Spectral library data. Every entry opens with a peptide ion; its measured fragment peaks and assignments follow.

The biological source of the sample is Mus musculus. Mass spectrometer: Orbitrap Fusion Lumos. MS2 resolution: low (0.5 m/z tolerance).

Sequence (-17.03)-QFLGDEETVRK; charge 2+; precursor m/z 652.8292
1015.40:74
1014.27:95
935.31:104
934.36:536 <y8 iso1>
933.32:1000 <y8>
918.32:60
917.33:122
916.31:160
915.34:163
877.26:92 <y7 iso1>
876.30:384 <y7>
860.39:72
858.44:61 <y7-H2O>
817.51:77
806.12:94
805.28:310
787.18:93
763.14:63
762.25:292 <y6 iso1>
761.29:702 <y6>
748.33:141
744.24:127
743.28:208
720.31:75
649.12:60
644.31:59
634.24:67
633.23:332
632.28:490 <y5>
615.27:153 <y5-NH3>
614.27:109 <y5-H2O>
598.23:63
544.11:112 <b5>
524.31:124
523.57:110
504.24:219 <y4 iso1>
503.30:501 <y4>
486.22:184 <y4-NH3>
485.19:91
467.35:288 <y8++>
460.15:68
458.98:70
458.19:136
441.33:62
439.31:131
438.55:120
431.11:71
429.23:111 <b4>
413.04:81
402.20:148 <y3>
387.09:62
385.18:111 <y3-NH3>
381.34:151 <y6++>
376.08:64
375.20:151
374.22:102
373.20:130 <b3 iso1>
372.30:540 <b3>
370.12:60
358.10:59
357.11:122
344.17:100 <a3>
342.14:131
316.16:79
308.14:60
303.25:271 <y2>
302.17:102
299.18:75
287.18:67
286.18:403 <y2-NH3>
285.19:67 <y2-H2O>
284.10:63
274.14:76
259.06:140 <b2>
249.15:95
245.10:145
244.14:120
237.16:59
233.24:71
232.04:63
231.11:356 <a2>
229.12:80
228.14:65
226.17:87
217.08:89
213.09:76
201.09:105
186.08:61
185.12:136
175.07:172
173.08:185
171.11:116
159.12:68
158.07:67
157.10:200
147.10:212 <y1>
136.08:257
130.10:135
129.06:219 <y1-H2O>
127.04:76
How sure: firm, 99%